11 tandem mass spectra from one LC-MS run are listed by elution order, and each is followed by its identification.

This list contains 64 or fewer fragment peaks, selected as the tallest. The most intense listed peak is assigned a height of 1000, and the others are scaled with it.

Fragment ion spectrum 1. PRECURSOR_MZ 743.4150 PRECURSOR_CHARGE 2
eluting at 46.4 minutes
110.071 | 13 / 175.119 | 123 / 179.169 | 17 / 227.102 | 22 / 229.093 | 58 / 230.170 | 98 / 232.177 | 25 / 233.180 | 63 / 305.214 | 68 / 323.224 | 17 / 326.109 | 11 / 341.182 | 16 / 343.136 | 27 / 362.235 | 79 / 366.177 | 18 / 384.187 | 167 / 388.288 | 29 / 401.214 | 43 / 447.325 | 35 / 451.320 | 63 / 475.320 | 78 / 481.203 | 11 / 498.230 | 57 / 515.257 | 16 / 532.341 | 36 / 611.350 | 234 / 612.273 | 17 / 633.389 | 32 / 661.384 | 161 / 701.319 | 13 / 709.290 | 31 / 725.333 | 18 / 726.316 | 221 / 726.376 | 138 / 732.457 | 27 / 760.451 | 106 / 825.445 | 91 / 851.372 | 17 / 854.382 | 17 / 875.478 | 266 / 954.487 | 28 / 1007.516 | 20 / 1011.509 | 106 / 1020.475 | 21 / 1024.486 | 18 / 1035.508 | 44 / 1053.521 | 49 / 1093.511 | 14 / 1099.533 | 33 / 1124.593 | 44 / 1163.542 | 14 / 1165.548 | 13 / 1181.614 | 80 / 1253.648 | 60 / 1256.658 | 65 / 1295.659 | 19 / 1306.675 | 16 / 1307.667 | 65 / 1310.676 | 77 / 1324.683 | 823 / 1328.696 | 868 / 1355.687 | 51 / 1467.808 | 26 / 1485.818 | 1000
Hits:
#1 [TMTpro]-GLGEVDC[Carbamidomethyl]K[TMTpro] (99%)
Theoretical neutral mass: 1484.8154 Da
Peaks accounted for:
451.320  y1+
611.350  y2+
726.376  y3+
825.445  y4+
954.487  y5+
1011.509  y6+
1124.593  y7+
362.235  b1+
475.320  b2+
532.341  b3+
661.384  b4+
760.451  b5+
875.478  b6+
1035.508  b7+
447.325  a2+
633.389  a4+
732.457  a5+
1007.516  a7+
1485.818  precursor+
305.214  cleaved tag

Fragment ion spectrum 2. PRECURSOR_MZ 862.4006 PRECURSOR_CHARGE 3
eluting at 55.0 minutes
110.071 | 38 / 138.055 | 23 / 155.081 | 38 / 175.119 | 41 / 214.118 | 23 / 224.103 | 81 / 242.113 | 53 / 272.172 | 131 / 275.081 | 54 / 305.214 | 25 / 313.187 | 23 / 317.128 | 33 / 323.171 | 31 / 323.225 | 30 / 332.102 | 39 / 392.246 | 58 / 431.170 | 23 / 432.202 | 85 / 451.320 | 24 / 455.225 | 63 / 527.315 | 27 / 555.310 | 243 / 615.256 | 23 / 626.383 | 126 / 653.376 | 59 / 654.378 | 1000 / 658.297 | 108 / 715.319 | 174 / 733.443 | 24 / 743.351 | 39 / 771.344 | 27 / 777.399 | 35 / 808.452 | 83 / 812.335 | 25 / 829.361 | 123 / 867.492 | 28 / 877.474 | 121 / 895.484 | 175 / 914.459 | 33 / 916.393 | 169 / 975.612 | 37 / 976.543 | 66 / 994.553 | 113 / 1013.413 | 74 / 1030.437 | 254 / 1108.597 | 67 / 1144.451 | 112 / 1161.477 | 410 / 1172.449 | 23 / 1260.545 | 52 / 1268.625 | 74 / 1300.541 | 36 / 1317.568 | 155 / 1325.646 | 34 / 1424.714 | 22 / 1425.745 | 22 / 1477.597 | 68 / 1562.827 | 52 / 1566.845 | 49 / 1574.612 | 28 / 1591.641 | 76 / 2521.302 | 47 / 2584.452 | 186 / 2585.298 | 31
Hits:
#1 [TMTpro]-SYVPGSVNC[Carbamidomethyl]GVMNSNGPEC[Carbamidomethyl]PR (99%)
Theoretical neutral mass: 2584.1793 Da
Protein's organism: Rattus norvegicus
Peaks accounted for:
175.119  y1+
272.172  y2+
432.202  y3+
658.297  y5+
715.319  y6+
829.361  y7+
916.393  y8+
1030.437  y9+
1161.477  y10+
1260.545  y11+
1317.568  y12+
1477.597  y13+
1591.641  y14+
392.246  b1+
555.310  b2+
654.378  b3+
808.452  b5+
895.484  b6+
994.553  b7+
1108.597  b8+
1268.625  b9+
1325.646  b10+
1424.714  b11+
812.335  y7-NH3+
1013.413  y9-NH3+
1144.451  y10-NH3+
1300.541  y12-NH3+
1574.612  y14-NH3+
877.474  b6-H2O+
976.543  b7-H2O+
527.315  a2+
626.383  a3+
867.492  a6+
155.081  internal-PG
214.118  internal-VN
224.103  internal-PGS-H2O
242.113  internal-PGS
275.081  internal-NC[Carbamidomethyl]
317.128  internal-C[Carbamidomethyl]GV
332.102  internal-NC[Carbamidomethyl]G
431.170  internal-VNC[Carbamidomethyl]G
455.225  internal-PGSVN
615.256  internal-PGSVNC[Carbamidomethyl]
305.214  cleaved tag

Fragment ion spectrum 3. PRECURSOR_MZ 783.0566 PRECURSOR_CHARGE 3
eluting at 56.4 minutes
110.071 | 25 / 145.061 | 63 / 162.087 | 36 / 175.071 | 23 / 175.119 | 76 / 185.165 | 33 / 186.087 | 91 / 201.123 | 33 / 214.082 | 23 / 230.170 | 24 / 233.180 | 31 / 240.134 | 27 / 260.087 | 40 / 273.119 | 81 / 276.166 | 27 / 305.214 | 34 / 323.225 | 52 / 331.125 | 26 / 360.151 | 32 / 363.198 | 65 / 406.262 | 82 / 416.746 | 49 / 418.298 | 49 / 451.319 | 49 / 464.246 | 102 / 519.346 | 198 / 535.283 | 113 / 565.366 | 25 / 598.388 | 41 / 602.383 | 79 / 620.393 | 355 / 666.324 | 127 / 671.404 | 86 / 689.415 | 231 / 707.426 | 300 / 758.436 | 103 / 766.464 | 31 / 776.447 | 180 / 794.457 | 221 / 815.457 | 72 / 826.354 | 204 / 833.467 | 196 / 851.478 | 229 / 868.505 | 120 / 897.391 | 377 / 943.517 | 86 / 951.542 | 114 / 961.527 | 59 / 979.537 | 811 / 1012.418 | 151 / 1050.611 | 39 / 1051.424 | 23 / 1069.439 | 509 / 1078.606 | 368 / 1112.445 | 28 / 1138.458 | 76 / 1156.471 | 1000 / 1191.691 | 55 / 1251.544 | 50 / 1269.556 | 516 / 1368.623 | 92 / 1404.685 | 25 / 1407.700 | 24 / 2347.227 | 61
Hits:
#1 [TMTpro]-TLTSSGQVISGDAC[Carbamidomethyl]MATSTR (99%)
Theoretical neutral mass: 2346.1480 Da
Protein's organism: Rattus norvegicus
Peaks accounted for:
175.119  y1+
276.166  y2+
363.198  y3+
464.246  y4+
535.283  y5+
666.324  y6+
826.354  y7+
897.391  y8+
1012.418  y9+
1069.439  y10+
1156.471  y11+
1269.556  y12+
1368.623  y13+
406.262  b1+
519.346  b2+
620.393  b3+
707.426  b4+
794.457  b5+
851.478  b6+
979.537  b7+
1078.606  b8+
1191.691  b9+
1051.424  y10-H2O+
1138.458  y11-H2O+
1251.544  y12-H2O+
602.383  b3-H2O+
689.415  b4-H2O+
776.447  b5-H2O+
833.467  b6-H2O+
961.527  b7-H2O+
766.464  a5+
951.542  a7+
1050.611  a8+
145.061  internal-SG
175.071  internal-SS
186.087  internal-GQ
201.123  internal-IS
260.087  internal-SGD
273.119  internal-SGQ
331.125  internal-SGDA
360.151  internal-SSGQ
305.214  cleaved tag

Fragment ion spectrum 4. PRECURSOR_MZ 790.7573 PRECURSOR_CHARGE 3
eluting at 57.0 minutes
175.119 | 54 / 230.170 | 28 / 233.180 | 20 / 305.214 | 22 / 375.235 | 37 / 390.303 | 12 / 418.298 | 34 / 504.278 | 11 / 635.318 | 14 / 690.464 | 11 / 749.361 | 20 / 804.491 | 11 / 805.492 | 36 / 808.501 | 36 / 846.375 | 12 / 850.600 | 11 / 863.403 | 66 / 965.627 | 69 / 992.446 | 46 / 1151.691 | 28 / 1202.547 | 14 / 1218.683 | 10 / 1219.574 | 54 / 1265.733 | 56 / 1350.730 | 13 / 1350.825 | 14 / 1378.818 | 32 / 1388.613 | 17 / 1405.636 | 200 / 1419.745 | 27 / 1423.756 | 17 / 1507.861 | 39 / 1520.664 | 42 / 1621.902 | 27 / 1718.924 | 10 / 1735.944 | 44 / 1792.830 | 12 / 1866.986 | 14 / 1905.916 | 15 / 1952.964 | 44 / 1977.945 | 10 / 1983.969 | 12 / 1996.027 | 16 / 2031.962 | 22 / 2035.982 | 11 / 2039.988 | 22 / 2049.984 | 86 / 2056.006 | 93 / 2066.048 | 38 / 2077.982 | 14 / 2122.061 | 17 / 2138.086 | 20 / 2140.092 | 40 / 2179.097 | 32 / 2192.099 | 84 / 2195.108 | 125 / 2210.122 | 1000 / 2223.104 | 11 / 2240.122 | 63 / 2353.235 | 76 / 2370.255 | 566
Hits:
#1 [TMTpro]-LK[TMTpro]DGENLENNMESLR (99%)
Theoretical neutral mass: 2369.2506 Da
Protein's organism: Rattus norvegicus
Peaks accounted for:
175.119  y1+
375.235  y3+
504.278  y4+
635.318  y5+
749.361  y6+
863.403  y7+
992.446  y8+
1219.574  y10+
1405.636  y12+
1520.664  y13+
1952.964  y14+
418.298  b1+
850.600  b2+
965.627  b3+
1151.691  b5+
1265.733  b6+
1378.818  b7+
1507.861  b8+
1621.902  b9+
1735.944  b10+
1866.986  b11+
1996.027  b12+
846.375  y7-NH3+
1202.547  y10-NH3+
1388.613  y12-NH3+
1718.924  b10-NH3+
2066.048  b13-NH3+
390.303  a1+
1350.825  a7+
2370.255  precursor+
305.214  cleaved tag

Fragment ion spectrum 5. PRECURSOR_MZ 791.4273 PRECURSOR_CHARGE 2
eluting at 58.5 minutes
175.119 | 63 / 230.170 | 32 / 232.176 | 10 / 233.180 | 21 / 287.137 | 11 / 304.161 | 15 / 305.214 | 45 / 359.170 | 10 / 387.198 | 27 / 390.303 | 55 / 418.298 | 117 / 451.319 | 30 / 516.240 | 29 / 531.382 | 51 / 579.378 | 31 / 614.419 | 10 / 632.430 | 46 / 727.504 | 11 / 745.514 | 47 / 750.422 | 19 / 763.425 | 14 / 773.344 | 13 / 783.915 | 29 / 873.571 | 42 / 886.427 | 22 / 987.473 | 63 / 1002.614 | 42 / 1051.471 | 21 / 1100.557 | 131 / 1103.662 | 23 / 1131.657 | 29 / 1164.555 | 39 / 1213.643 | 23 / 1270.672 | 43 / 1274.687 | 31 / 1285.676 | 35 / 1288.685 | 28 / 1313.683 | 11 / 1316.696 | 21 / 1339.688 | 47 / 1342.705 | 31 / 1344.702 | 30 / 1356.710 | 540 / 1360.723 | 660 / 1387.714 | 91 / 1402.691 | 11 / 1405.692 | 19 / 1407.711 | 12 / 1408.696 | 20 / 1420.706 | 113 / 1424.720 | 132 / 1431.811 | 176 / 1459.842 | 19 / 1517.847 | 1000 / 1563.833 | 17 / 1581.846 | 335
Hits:
#1 [TMTpro]-IITLQEEM[Oxidation]ER (90%)
Theoretical neutral mass: 1580.8404 Da
Protein's organism: Rattus norvegicus
Peaks accounted for:
175.119  y1+
304.161  y2+
1051.471  y8+
1164.555  y9+
418.298  b1+
531.382  b2+
632.430  b3+
745.514  b4+
873.571  b5+
1002.614  b6+
1131.657  b7+
287.137  y2-NH3+
387.198  y3-CH4SO+
516.240  y4-CH4SO+
773.344  y6-CH4SO+
886.427  y7-CH4SO+
987.473  y8-CH4SO+
1100.557  y9-CH4SO+
614.419  b3-H2O+
727.504  b4-H2O+
390.303  a1+
1103.662  a7+
1581.846  precursor+
305.214  cleaved tag

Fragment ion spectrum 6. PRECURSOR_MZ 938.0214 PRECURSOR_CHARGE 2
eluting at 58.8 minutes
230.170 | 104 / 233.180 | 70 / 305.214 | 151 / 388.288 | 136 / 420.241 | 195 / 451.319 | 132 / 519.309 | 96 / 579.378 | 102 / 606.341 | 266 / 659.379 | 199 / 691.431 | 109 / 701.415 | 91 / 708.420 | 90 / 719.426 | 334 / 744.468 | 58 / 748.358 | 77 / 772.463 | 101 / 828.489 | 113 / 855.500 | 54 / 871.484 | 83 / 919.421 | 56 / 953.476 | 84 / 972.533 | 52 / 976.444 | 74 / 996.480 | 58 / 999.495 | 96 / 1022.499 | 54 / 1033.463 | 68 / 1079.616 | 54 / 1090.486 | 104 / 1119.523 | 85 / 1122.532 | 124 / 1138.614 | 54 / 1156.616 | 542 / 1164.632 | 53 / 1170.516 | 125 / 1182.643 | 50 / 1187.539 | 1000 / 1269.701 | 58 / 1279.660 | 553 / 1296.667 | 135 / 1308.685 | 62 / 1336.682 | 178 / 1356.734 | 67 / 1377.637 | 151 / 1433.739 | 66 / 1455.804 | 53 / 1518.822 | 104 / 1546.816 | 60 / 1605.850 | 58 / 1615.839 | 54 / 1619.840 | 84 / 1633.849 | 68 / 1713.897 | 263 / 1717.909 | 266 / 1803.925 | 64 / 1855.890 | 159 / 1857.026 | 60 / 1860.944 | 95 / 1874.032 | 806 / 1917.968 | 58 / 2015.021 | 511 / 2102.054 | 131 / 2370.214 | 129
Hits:
#1 [TMTpro]-DVSLPSTYEQK[TMTpro] (99%)
Theoretical neutral mass: 1874.0282 Da
Peaks accounted for:
451.319  y1+
579.378  y2+
708.420  y3+
871.484  y4+
972.533  y5+
1156.616  y7+
1269.701  y8+
1356.734  y9+
1455.804  y10+
420.241  b1+
519.309  b2+
606.341  b3+
719.426  b4+
1296.667  b9+
1138.614  y7-H2O+
701.415  b4-H2O+
691.431  a4+
305.214  cleaved tag

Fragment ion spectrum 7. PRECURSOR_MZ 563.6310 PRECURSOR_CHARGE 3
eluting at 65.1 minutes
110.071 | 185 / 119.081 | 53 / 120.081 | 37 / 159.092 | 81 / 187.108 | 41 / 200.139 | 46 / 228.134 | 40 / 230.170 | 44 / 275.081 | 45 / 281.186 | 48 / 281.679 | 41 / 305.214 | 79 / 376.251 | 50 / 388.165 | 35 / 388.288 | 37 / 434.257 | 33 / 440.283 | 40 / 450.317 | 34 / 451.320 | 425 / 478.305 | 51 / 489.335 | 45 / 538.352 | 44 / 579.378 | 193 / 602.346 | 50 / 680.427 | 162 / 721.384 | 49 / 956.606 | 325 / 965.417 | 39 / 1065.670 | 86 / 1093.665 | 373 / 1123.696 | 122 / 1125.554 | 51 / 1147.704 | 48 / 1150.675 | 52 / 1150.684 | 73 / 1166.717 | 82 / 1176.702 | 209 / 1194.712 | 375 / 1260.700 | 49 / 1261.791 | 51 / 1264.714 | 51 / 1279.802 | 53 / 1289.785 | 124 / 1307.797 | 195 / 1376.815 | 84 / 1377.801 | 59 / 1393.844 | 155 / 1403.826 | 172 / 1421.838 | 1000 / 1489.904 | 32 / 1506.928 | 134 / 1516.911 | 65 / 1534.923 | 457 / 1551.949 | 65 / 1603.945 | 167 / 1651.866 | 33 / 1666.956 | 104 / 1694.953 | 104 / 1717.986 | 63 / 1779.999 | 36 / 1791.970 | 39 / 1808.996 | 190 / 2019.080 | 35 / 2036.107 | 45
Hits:
#1 [TMTpro]-EWTWDESK[TMTpro] (90%)
Theoretical neutral mass: 1687.8703 Da
Peaks accounted for:
451.320  y1+
538.352  y2+
434.257  b1+
721.384  b3+
159.092  W immonium
305.214  cleaved tag

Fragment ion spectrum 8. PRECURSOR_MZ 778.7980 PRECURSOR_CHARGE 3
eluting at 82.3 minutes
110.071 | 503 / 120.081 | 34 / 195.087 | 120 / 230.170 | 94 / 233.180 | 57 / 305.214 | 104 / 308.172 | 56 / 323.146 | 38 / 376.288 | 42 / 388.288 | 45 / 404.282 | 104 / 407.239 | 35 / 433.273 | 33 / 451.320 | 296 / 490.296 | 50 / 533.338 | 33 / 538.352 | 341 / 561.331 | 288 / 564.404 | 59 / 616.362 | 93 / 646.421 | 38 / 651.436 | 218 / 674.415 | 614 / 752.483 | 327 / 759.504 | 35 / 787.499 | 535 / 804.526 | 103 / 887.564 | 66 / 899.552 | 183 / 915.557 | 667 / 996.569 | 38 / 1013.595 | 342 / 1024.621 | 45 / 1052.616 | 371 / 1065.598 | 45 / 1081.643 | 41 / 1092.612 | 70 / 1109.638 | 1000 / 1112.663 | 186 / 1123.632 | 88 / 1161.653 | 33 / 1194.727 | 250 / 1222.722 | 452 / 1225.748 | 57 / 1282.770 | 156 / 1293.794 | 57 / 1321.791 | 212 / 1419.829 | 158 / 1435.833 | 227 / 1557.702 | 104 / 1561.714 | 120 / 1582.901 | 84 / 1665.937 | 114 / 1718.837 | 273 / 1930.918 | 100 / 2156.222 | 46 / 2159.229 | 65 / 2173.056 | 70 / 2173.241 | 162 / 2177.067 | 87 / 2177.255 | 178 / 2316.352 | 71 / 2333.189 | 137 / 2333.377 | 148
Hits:
#1 [TMTpro]-GAGALLQHGLVNFTLSK[TMTpro] (99%)
Theoretical neutral mass: 2333.3716 Da
Protein's organism: Rattus norvegicus
Peaks accounted for:
451.320  y1+
538.352  y2+
651.436  y3+
752.483  y4+
899.552  y5+
1013.595  y6+
1112.663  y7+
1225.748  y8+
1282.770  y9+
1419.829  y10+
433.273  b2+
490.296  b3+
561.331  b4+
674.415  b5+
787.499  b6+
915.557  b7+
1052.616  b8+
1109.638  b9+
1222.722  b10+
1321.791  b11+
1435.833  b12+
1582.901  b13+
996.569  y6-NH3+
1092.612  b9-NH3+
1665.937  b14-H2O+
533.338  a4+
646.421  a5+
759.504  a6+
887.564  a7+
1024.621  a8+
1081.643  a9+
1194.727  a10+
1293.794  a11+
195.087  internal-HG
308.172  internal-HGL
323.146  internal-QHG
407.239  internal-HGLV
110.071  H immonium
120.081  F immonium
305.214  cleaved tag

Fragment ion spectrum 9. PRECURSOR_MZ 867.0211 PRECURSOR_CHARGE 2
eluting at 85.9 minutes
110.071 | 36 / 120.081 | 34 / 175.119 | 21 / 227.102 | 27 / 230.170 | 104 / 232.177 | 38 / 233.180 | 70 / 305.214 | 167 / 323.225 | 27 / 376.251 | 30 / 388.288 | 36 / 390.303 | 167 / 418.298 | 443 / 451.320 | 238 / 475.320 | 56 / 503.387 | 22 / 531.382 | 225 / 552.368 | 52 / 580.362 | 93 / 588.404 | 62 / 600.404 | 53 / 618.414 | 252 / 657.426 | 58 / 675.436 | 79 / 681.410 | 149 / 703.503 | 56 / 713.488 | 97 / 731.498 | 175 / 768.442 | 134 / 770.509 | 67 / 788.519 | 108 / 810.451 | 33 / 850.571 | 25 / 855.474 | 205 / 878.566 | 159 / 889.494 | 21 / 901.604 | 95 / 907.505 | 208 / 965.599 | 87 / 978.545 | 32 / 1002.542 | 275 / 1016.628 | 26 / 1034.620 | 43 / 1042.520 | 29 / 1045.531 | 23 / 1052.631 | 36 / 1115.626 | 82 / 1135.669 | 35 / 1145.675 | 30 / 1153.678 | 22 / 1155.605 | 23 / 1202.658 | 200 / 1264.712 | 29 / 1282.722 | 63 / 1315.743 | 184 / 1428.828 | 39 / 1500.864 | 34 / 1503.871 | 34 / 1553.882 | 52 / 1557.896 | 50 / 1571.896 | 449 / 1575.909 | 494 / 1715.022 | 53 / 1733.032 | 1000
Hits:
#1 [TMTpro]-IISIFSSTEK[TMTpro] (99%)
Theoretical neutral mass: 1732.0268 Da
Protein's organism: Rattus norvegicus
Peaks accounted for:
451.320  y1+
580.362  y2+
681.410  y3+
768.442  y4+
855.474  y5+
1002.542  y6+
1115.626  y7+
1202.658  y8+
1315.743  y9+
418.298  b1+
531.382  b2+
618.414  b3+
731.498  b4+
878.566  b5+
965.599  b6+
1052.631  b7+
1153.678  b8+
1282.722  b9+
600.404  b3-H2O+
713.488  b4-H2O+
1034.620  b7-H2O+
1135.669  b8-H2O+
1264.712  b9-H2O+
390.303  a1+
503.387  a2+
703.503  a4+
850.571  a5+
1733.032  precursor+
120.081  F immonium
305.214  cleaved tag

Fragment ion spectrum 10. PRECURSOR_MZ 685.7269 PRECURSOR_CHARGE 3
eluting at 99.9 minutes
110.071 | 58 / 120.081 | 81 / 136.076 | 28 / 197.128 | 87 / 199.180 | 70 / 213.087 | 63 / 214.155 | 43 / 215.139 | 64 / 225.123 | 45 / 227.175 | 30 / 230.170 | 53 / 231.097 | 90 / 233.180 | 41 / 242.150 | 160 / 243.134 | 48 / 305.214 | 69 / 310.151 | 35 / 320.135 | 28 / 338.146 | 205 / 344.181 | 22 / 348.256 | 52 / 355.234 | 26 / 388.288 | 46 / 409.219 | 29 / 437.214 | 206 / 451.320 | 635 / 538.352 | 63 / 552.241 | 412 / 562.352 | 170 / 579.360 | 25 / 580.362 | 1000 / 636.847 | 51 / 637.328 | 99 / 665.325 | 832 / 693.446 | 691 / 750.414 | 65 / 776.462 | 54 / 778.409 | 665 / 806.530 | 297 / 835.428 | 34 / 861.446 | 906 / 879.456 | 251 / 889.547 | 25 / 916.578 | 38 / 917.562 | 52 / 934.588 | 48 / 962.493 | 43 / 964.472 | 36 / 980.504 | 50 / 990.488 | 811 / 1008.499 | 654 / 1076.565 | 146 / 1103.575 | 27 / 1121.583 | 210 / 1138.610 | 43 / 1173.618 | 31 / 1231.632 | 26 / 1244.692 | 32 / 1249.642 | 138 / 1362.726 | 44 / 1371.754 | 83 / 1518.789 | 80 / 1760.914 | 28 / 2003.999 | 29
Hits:
#1 [Acetyl]-ASHVDLLTELQLLEK[TMTpro] (99%)
Theoretical neutral mass: 2054.1584 Da
Protein's organism: Rattus norvegicus
Peaks accounted for:
451.320  y1+
580.362  y2+
693.446  y3+
806.530  y4+
934.588  y5+
338.146  b3+
437.214  b4+
552.241  b5+
665.325  b6+
778.409  b7+
879.456  b8+
1008.499  b9+
1121.583  b10+
1249.642  b11+
1362.726  b12+
562.352  y2-H2O+
916.578  y5-H2O+
917.562  y5-NH3+
320.135  b3-H2O+
861.446  b8-H2O+
990.488  b9-H2O+
1103.575  b10-H2O+
1231.632  b11-H2O+
310.151  a3+
409.219  a4+
637.328  a6+
750.414  a7+
980.504  a9+
197.128  internal-LT-H2O
199.180  internal-LL-CO
213.087  internal-TE-H2O
214.155  internal-LQ-CO
215.139  internal-LT
225.123  internal-EL-H2O
227.175  internal-LL
231.097  internal-TE
242.150  internal-LQ
243.134  internal-EL
344.181  internal-LTE
355.234  internal-LQL
110.071  H immonium
305.214  cleaved tag

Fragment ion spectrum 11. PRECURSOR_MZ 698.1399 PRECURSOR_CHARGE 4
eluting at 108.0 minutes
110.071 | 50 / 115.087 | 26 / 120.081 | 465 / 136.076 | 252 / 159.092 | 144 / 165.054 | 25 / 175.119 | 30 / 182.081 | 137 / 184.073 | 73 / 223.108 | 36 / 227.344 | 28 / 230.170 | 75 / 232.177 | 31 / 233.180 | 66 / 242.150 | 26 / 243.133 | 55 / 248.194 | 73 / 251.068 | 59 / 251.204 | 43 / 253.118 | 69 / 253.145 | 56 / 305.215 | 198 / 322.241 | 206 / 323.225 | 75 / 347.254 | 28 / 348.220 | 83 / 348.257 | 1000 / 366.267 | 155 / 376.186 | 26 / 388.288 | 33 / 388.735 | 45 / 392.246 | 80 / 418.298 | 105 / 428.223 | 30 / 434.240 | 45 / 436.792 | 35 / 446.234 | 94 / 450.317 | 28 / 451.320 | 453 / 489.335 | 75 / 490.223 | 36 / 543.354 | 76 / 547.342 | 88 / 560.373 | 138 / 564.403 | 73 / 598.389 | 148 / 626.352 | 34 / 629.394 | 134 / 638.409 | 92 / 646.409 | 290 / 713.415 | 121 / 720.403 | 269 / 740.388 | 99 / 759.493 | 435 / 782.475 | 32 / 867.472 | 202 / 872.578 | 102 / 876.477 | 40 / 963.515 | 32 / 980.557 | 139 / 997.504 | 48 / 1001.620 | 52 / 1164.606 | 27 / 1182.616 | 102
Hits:
#1 [TMTpro]-GYTNWAIGLSVADLIESMLK[TMTpro] (90%)
Theoretical neutral mass: 2788.5330 Da
Protein's organism: Rattus norvegicus
Peaks accounted for:
451.320  y1+
564.403  y2+
782.475  y4+
626.352  b3+
740.388  b4+
997.504  b6+
136.076  Y immonium
159.092  W immonium
305.215  cleaved tag

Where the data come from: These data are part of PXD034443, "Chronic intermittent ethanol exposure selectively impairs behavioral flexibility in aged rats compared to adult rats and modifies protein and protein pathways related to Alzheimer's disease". The material is from Rattus norvegicus. Experimental condition: material: hippocampus; time: aged (70 weeks old at start); tmt mix: ethanol gavage and water gavage rats; fraction: 23. Cleavage enzyme: trypsin. The measurements were made on Q Exactive HF.